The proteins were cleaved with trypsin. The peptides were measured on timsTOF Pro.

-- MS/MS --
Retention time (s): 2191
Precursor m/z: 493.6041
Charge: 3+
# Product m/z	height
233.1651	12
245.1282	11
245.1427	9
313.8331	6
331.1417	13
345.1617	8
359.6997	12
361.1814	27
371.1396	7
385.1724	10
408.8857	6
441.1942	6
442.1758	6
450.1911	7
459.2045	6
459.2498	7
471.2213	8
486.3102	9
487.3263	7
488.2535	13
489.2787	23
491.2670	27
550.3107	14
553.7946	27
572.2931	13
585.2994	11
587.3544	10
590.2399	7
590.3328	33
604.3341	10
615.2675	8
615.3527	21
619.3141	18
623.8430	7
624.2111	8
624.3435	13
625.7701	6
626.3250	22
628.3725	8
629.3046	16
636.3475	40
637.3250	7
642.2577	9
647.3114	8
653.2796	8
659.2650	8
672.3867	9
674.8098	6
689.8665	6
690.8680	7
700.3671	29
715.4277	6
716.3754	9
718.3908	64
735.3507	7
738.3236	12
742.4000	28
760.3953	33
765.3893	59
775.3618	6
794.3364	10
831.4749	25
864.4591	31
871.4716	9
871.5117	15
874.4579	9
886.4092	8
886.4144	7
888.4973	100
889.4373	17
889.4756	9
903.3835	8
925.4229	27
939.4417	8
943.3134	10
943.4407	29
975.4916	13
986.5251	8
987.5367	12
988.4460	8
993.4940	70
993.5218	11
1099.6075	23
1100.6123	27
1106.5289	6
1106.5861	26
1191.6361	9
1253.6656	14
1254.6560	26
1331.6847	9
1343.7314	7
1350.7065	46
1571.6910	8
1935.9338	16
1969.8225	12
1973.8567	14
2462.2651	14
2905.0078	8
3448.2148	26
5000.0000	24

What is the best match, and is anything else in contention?
KPFIEVEFKGER
Conf.: 0.99

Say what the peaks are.
993.4940: y8 | 765.3893: y6 | 1350.7065: y11 | 636.3475: y5 | 864.4591: y7 | 553.7946: y9²⁺ | 1100.6123: b9-H2O | 361.1814: y3 | 1106.5861: y9 | 489.2787: y4 | 615.3527: b5 | 1253.6656: y10 | 975.4916: y8-H2O | 488.2535: y8-H2O²⁺ | 587.3544: a5 | 486.3102: b4 | 245.1427: y4²⁺
Probable second peptide in the scan: VGLQVC(cam)AIK (2+), giving 491.2670: y4 | 590.3328: y5 | 718.3908: y6 | 831.4749: y7 | 888.4973: y8